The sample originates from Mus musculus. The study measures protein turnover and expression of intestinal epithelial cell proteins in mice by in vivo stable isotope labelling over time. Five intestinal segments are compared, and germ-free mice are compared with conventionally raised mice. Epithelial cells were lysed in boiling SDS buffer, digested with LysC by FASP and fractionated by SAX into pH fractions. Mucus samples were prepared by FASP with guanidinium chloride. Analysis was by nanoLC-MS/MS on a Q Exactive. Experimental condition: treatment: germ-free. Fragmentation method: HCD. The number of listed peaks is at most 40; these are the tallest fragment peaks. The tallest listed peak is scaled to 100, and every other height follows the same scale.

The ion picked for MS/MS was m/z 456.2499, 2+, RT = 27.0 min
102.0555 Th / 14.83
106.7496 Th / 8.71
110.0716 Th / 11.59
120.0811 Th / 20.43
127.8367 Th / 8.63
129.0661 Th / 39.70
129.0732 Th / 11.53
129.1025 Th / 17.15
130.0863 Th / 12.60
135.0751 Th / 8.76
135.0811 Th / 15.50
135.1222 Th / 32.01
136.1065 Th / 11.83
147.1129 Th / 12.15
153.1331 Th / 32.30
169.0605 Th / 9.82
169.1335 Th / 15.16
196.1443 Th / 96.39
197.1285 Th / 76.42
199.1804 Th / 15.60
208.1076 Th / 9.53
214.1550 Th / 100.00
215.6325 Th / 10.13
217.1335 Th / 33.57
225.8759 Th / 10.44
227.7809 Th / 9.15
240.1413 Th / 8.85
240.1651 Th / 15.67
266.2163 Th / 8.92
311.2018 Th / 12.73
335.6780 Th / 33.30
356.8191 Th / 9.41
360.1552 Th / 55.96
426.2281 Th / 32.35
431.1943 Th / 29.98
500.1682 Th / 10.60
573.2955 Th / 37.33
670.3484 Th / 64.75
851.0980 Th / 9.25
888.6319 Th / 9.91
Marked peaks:
* 153.1331 = y1 +K[+6.0201]
* 240.1651 = y2 +S
* 311.2018 = y3 +A
* 426.2281 = y4 +D
* 573.2955 = y5 +F
* 670.3484 = y6 +P
* 335.6780 = y6 2+
* 135.1222 = y1-H2O
* 136.1065 = y1-NH3
* 214.1550 = a2
* 360.1552 = internal PFD
* 431.1943 = internal PFDA
* 120.0811 = Imm-F
First choice: QIPFDASK[+6.0201] (prob. 0.99)
Mods: a heavy SILAC label on K8; Source protein: Scinderin (Scin, Q60604)